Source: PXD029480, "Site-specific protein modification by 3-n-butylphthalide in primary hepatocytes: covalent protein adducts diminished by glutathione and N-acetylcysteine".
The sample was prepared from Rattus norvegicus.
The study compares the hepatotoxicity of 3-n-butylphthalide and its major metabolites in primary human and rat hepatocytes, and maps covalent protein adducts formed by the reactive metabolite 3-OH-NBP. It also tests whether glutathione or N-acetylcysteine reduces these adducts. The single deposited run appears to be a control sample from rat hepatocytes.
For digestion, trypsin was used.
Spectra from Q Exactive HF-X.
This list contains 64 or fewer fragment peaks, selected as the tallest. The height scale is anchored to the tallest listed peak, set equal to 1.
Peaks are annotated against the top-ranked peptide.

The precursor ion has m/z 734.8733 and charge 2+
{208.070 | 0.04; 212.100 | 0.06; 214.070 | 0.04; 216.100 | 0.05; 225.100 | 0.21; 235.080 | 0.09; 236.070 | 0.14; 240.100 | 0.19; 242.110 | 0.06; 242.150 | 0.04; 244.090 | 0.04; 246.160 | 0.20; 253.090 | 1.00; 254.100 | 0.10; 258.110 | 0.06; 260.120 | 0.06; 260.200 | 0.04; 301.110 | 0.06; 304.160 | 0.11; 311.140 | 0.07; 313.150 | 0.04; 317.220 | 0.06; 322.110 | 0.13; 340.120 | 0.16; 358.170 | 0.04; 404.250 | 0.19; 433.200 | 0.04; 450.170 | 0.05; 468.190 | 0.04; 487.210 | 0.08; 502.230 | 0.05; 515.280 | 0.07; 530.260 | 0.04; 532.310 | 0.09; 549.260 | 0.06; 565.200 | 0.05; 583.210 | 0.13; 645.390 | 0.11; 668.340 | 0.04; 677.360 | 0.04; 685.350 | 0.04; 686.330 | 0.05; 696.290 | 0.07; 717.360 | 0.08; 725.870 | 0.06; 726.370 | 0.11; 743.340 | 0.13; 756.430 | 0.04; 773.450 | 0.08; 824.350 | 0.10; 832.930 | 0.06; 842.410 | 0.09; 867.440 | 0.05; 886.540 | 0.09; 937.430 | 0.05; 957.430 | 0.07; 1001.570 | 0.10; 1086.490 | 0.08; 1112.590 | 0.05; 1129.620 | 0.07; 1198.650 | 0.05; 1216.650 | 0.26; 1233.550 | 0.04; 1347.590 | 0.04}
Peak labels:
y2 +LK: 260.200
y3 +G: 317.220
y4 +S: 404.250
y5 +Q: 532.310
y6 +L: 645.390
y7 +Q: 773.450
y8 +I: 886.540
y9 +D: 1001.570
y10 +Q: 1129.620
y11 +S: 1216.650
y12(2+) +H: 677.360
b2 +DH: 253.090
b3 +S: 340.120
b4 +Q: 468.190
b5 +D: 583.210
b6 +I: 696.290
b7 +Q: 824.350
b8 +L: 937.430
y5-NH3: 515.280
y7-NH3: 756.430
y10-NH3: 1112.590
y11-H2O: 1198.650
b2-H2O: 235.080
b3-H2O: 322.110
b4-H2O: 450.170
b5-H2O: 565.200
a2: 225.100
prec-H2O(2+): 725.870
prec-NH3(2+): 726.370
int(IQ): 242.150
First choice: DHSQDIQLQSGLK (prob. 99%)
Molecular formula: C61H101N19O23; Calculated mass: 1467.7318 Da; Mass error: +0.2 ppm; Matched intensity: 60%; Bonds covered: 11 of 12; Measured neutral mass: 1467.732 Da; Residues whose order the peaks leave open: L12-K13